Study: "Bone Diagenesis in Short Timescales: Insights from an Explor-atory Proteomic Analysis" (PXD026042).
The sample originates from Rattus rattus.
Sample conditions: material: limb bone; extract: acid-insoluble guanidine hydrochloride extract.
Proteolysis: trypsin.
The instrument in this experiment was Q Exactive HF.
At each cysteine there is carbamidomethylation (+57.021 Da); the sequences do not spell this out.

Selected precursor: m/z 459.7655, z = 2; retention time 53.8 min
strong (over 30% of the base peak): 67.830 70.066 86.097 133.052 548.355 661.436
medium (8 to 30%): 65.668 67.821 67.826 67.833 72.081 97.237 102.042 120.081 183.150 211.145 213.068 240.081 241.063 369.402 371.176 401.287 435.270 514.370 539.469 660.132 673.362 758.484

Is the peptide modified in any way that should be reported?
Negative.

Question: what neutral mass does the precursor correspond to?
917.516 Da, calculated as (m/z − 1.00728) × 2.

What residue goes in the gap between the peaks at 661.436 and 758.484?
The gap is 97.048, which matches proline (P), residue mass 97.053.

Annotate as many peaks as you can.
70.07 (imm P), 86.10 (imm L/I), 120.08 (imm F), 183.15 (internal PI-28), 211.15 (internal PI), 240.08 (b2-18), 371.18 (b3), 435.27 (y3), 548.36 (y4), 661.44 (y5), 758.48 (y6)

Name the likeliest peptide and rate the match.
1. CPILIRF: high

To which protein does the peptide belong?
Alpha-2-HS-glycoprotein (Ahsg, P24090, Rattus norvegicus), residues 149 to 155.

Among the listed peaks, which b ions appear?
b3.